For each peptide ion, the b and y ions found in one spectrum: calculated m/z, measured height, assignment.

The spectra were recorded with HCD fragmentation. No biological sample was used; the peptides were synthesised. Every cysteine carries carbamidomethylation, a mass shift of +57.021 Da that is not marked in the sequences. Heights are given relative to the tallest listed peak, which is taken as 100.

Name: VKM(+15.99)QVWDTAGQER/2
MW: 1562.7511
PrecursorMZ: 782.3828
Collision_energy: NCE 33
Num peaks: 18
175.119 11 y1
228.171 22 b2
304.162 1 y2
375.206 5 b3
489.242 10 y4
503.265 8 b4
531.254 6 y9^2+
560.279 10 y5
602.333 6 b5
661.326 42 y6
668.801 4 y11^2+
732.849 14 y12^2+
776.353 30 y7
903.439 3 b7
962.433 100 y8
1061.501 34 y9
1189.560 25 y10
1336.595 13 y11

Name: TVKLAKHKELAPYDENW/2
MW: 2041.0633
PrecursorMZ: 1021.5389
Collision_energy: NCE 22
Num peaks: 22
319.140 4 y2
442.302 9 b4
513.340 12 b5
641.434 14 b6
740.438 6 b13^2+
778.493 4 b7
797.951 70 b14^2+
823.326 100 y6
862.473 42 b15^2+
894.363 32 y7
906.588 16 b8
919.494 84 b16^2+
921.481 22 y15^2+
1007.447 5 y8
1035.631 7 b9
1136.490 5 y9
1148.715 23 b10
1219.752 90 b11
1264.584 7 y10
1401.643 16 y11
1594.895 6 b14
1600.775 6 y13

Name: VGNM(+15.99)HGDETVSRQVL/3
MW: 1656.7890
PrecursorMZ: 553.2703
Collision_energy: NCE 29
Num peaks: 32
132.102 26 y1
157.097 11 b2
231.170 5 y2
271.140 2 b3
278.121 3 b5^2+
351.219 4 y6^2+
364.145 13 b7^2+
401.743 2 y7^2+
418.175 2 b4
428.666 12 b8^2+
479.190 19 b9^2+
515.330 9 y4
528.724 2 b10^2+
555.234 4 b5
602.362 100 y5
620.818 10 y11^2+
650.291 8 b12^2+
694.335 4 y12^2+
701.430 43 y6
714.320 73 b13^2+
727.283 6 b7
751.357 17 y13^2+
763.854 34 b14^2+
779.868 91 y14^2+
802.478 20 y7
856.325 11 b8
931.521 7 y8
957.373 15 b9
1046.548 3 y9
1056.442 2 b10
1103.569 7 y10
1240.628 2 y11

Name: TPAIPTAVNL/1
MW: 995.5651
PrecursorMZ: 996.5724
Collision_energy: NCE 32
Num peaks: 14
199.108 16 b2
246.145 8 y2
270.145 100 b3
345.213 3 y3
383.229 31 b4
416.250 2 y4
517.298 1 y5
581.329 2 b6
614.351 69 y6
652.366 8 b7
727.435 5 y7
751.435 7 b8
865.478 1 b9
895.525 1 y9

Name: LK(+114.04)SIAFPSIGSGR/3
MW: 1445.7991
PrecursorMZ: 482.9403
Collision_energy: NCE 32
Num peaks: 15
175.119 9 y1
232.140 2 y2
319.172 10 y3
337.185 64 y7^2+
356.229 8 b2
376.194 100 y4
410.719 3 y8^2+
443.261 6 b3
489.278 61 y5
556.345 6 b4
576.310 96 y6
627.382 49 b5
673.363 97 y7
774.451 44 b6
958.536 3 b8

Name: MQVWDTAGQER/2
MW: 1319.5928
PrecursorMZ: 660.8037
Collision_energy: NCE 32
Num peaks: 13
175.119 7 y1
260.106 100 b2
304.162 2 y2
359.175 24 b3
432.220 1 y3
489.242 12 y4
545.254 2 b4
560.279 11 y5
661.326 36 y6
776.353 37 y7
962.433 66 y8
1061.501 50 y9
1189.560 2 y10

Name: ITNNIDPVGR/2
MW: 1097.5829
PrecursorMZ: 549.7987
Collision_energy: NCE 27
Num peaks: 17
175.119 3 y1
215.139 24 b2
232.140 13 y2
329.182 3 b3
331.209 3 y3
385.711 2 y7^2+
428.262 99 y4
442.733 9 y8^2+
443.225 23 b4
493.257 14 y9^2+
543.289 100 y5
556.309 10 b5
656.373 36 y6
671.336 5 b6
770.416 38 y7
884.458 76 y8
985.506 30 y9

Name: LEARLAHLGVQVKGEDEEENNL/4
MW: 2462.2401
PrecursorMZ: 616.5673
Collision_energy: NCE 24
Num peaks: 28
132.102 26 y1
243.134 3 b2
246.145 12 y2
360.188 1 y3
396.230 12 b7^2+
396.900 1 b11^3+
452.772 13 b8^2+
472.621 3 b13^3+
481.283 7 b9^2+
530.817 13 b10^2+
534.642 9 b15^3+
572.985 24 b16^3+
594.846 24 b11^2+
615.999 62 b17^3+
644.380 28 b12^2+
659.013 100 b18^3+
702.027 74 b19^3+
708.428 7 b13^2+
740.041 60 b20^3+
741.045 10 y20^3+
778.056 38 b21^3+
791.452 9 b7
801.460 6 b15^2+
858.973 6 b16^2+
923.495 6 b17^2+
988.016 9 b18^2+
1052.537 12 b19^2+
1109.559 3 b20^2+

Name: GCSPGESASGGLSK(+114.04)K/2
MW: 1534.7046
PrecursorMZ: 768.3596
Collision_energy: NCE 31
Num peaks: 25
147.113 3 y1
218.059 10 b2
305.091 7 b3
389.251 4 y2
402.144 1 b4
476.283 9 y3
539.280 1 y10^2+
567.791 2 y11^2+
588.208 2 b6
589.367 2 y4
616.318 100 y12^2+
646.388 5 y5
659.833 37 y13^2+
675.240 1 b7
703.410 12 y6
739.849 2 y14^2+
746.277 1 b8
790.442 20 y7
833.309 1 b9
861.479 15 y8
948.511 25 y9
1077.553 6 y10
1134.575 11 y11
1231.628 31 y12
1318.660 8 y13

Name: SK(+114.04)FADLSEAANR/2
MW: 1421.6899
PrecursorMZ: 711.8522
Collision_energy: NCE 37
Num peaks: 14
175.119 25 y1
289.162 6 y2
330.177 15 b2
360.199 9 y3
431.236 30 y4
477.246 13 b3
548.283 3 b4
560.279 10 y5
647.311 33 y6
663.310 5 b5
760.395 68 y7
875.422 38 y8
946.459 76 y9
1093.527 100 y10

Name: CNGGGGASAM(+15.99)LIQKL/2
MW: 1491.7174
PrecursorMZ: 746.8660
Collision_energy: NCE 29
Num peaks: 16
260.197 100 y2
275.081 25 b2
332.102 19 b3
388.255 71 y3
389.124 14 b4
501.340 43 y4
614.424 23 y5
761.459 17 y6
832.496 26 y7
919.528 56 y8
990.565 22 y9
1047.587 25 y10
1104.608 48 y11
1161.630 42 y12
1218.651 64 y13
1233.535 14 b13

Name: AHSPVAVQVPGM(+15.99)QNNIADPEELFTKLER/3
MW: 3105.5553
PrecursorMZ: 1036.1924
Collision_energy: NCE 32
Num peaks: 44
175.119 10 y1
209.103 72 b2
296.135 57 b3
304.162 6 y2
417.246 8 y3
492.257 9 b5
518.295 3 y8^2+
545.341 5 y4
563.294 10 b6
582.817 1 y9^2+
631.343 38 y10^2+
646.388 13 y5
662.362 16 b7
688.856 3 y11^2+
716.854 1 b14^2+
724.375 2 y12^2+
773.875 2 b15^2+
790.421 27 b8
793.457 14 y6
837.938 2 y14^2+
889.489 56 b9
906.541 12 y7
958.989 2 y16^2+
986.542 2 b10
1032.507 1 y17^2+
1035.583 11 y8
1043.563 3 b11
1061.018 2 y18^2+
1101.018 7 b21^2+
1109.544 27 y19^2+
1159.078 3 y20^2+
1164.626 5 y9
1190.599 3 b12
1223.108 2 y21^2+
1261.679 100 y10
1308.160 2 y23^2+
1318.657 2 b13
1376.706 22 y11
1406.221 5 y25^2+
1447.743 36 y12
1449.737 7 y26^2+
1560.827 6 y13
1674.870 4 y14
1788.913 2 y15